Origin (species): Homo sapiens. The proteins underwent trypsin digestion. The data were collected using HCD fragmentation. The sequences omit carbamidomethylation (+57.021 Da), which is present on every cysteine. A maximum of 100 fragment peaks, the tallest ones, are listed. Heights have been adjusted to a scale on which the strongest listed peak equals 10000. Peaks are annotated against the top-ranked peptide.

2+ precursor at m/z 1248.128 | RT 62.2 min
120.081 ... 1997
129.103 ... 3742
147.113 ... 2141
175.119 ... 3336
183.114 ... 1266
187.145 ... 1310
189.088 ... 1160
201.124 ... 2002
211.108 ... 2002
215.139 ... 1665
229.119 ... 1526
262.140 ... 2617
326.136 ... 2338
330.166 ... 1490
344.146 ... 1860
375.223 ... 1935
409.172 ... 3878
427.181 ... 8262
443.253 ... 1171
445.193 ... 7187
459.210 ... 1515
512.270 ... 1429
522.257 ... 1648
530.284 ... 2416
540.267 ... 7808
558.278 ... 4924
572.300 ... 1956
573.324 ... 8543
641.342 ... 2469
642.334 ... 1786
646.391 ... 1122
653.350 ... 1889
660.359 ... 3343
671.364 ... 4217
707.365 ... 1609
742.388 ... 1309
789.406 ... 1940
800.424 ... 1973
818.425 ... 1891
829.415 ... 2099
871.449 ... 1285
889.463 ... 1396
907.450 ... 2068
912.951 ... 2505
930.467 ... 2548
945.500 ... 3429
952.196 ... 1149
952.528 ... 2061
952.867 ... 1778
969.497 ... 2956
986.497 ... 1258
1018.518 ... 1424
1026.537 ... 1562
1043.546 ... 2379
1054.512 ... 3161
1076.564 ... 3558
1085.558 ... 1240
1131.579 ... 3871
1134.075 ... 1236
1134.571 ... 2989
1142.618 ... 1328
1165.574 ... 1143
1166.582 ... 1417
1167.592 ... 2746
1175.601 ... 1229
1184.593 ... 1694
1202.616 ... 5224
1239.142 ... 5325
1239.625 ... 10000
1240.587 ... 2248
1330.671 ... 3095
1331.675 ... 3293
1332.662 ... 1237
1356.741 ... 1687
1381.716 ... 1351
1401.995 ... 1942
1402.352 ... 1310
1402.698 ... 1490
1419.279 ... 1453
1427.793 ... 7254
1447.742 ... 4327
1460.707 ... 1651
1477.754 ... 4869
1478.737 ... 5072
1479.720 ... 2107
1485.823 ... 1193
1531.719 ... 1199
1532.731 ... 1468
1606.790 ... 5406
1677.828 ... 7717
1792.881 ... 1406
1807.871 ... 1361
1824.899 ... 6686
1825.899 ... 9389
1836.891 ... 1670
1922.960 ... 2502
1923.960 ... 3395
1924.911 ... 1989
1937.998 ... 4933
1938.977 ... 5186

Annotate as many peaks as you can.
120.081 immonium F | 129.103 y1-H2O | 147.113 y1 | 187.145 int. TI-CO | 201.124 a2 | 211.108 b2-H2O | 215.139 int. TI | 229.119 b2 | 262.140 y2 | 326.136 b3-H2O | 330.166 int. DTI | 344.146 b3 | 375.223 y3 | 427.181 b4-H2O | 443.253 int. DTIL | 445.193 b4 | 530.284 a5 | 540.267 b5-H2O | 558.278 b5 | 573.324 y5 | 653.350 b6-H2O | 660.359 y6 | 671.364 b6 | 789.406 y7 | 800.424 b7-H2O | 818.425 b7 | 871.449 b8-H2O | 889.463 b8 | 912.951 y15²⁺ | 945.500 y8 | 969.497 y16²⁺ | 1018.518 b9 | 1076.564 y18²⁺ | 1131.579 y9 | 1134.075 y19²⁺ | 1134.571 y19²⁺ M+1 | 1165.574 b10 | 1166.582 b20-NH3²⁺ | 1184.593 y10-H2O | 1202.616 y10 | 1239.142 precursor-H2O²⁺ | 1239.625 precursor-NH3²⁺ | 1330.671 y11 | 1331.675 y11 M+1 | 1460.707 y12-NH3 | 1477.754 y12 | 1532.731 b13-H2O | 1606.790 y13 | 1677.828 y14 | 1807.871 y15-NH3 | 1824.899 y15 | 1825.899 y15 M+1 | 1922.960 b16 | 1923.960 b16 M+1 | 1937.998 y16

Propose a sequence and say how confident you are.
EVDTILFAEFQAWRESPTLDK
Match probability: 99%

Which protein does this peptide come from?
Guanine nucleotide exchange factor for Rab-3A (RAB3IL1, Q8TBN0), residues 219 to 239.

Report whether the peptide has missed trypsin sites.
1 altogether: after R14.

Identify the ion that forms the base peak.
The peak at m/z 1239.625 is assigned to precursor-NH3²⁺, which represents the whole peptide after loss of ammonia.

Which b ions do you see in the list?
b2, b3, b4, b5, b6, b7, b8, b9, b10 and b16.